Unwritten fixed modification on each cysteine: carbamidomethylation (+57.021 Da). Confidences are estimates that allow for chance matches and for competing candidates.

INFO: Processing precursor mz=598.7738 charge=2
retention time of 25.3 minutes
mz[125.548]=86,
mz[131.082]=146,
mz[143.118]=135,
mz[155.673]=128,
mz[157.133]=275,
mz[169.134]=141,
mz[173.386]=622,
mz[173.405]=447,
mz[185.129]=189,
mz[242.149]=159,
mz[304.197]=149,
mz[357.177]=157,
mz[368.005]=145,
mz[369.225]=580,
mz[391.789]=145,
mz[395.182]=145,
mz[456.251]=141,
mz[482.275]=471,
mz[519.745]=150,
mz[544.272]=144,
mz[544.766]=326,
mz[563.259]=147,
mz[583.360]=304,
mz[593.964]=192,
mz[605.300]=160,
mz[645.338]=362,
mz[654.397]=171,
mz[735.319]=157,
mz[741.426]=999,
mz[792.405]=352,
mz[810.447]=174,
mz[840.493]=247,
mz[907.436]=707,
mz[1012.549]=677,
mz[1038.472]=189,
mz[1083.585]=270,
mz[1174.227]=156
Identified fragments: 907.436 y7; 482.275 y4; 645.338 y5; 792.405 y6; 1038.472 y8; 519.745 y8²⁺; 563.259 y9²⁺; 131.082 a2
First choice: ASMDFYPHTK, 0.99
Mods: none
Elemental formula: C54H77N13O16S
Theoretical neutral mass: 1195.5332 Da
Cleavages seen: 6 of 9
From protein: Lipoprotein (FEAC_10140, A0A0D8FVK3)
Position in protein: 90-99
Organism: Ferrimicrobium acidiphilum
Measured neutral mass: 1195.533 Da
Residues whose order the peaks leave open: P7-K10

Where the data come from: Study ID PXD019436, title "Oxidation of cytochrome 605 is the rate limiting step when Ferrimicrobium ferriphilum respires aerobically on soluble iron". The analysed material came from Ferrimicrobium acidiphilum DSM 19497. Recorded for this sample: run type: fraction series; strain: DSM 19497; material: cells; fraction: basic reverse phase fraction 09. The digestion used trypsin. How were the spectra acquired? On Orbitrap Fusion, using HCD.